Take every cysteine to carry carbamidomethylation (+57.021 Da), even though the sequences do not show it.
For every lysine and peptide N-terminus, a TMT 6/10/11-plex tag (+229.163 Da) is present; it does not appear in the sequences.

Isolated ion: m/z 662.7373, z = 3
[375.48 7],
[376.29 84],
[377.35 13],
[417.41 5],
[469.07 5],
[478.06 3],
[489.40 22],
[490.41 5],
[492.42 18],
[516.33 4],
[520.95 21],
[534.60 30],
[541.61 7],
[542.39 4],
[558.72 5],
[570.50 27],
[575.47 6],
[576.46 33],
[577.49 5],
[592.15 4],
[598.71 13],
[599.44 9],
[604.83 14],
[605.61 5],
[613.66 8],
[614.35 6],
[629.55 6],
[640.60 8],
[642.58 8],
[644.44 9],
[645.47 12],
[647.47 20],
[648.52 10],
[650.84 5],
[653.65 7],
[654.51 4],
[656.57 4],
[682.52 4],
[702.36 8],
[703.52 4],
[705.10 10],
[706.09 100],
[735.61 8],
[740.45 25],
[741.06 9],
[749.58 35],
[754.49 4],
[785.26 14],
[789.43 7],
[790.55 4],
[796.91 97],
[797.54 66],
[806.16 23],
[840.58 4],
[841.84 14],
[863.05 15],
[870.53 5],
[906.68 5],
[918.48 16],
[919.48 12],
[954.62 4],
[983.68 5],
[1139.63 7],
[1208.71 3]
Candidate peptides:
1) GGGQLDLLGVSLASLK (confident)
Precursor mass error: -1.3 ppm
Backbone bonds with an ion: 9 of 15
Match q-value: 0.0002
Source protein: Chromosome transmission fidelity protein 18 homolog (CHTF18, Q8WVB6)
Organism: Homo sapiens
Neutral mass: 1985.190 Da
Stretches of unproven order: G1-L5, D6-L7, S11-L12
Fragment matches: 376.29 = y1; 377.35 = y1 iso1; 489.40 = y2; 490.41 = y2 iso1; 492.42 = b8(2+); 520.95 = b9(2+); 570.50 = b10(2+); 576.46 = y3; 577.49 = y3 iso1; 604.83 = b11-H2O(2+); 629.55 = y4-H2O; 642.58 = b5; 647.47 = y4; 648.52 = y4 iso1; 706.09 = b13(2+); 740.45 = b6-NH3 or b14-H2O(2+); 749.58 = b14(2+); 796.91 = b15-H2O(2+); 806.16 = b15(2+); 870.53 = b7; 983.68 = b8; 1139.63 = b10; 1208.71 = b11-H2O

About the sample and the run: The sample was prepared from Homo sapiens. Digestion: trypsin. The instrument in this experiment was Orbitrap Fusion Lumos; ions were fragmented by CID. The fragment scans are low resolution (about ±0.5 m/z).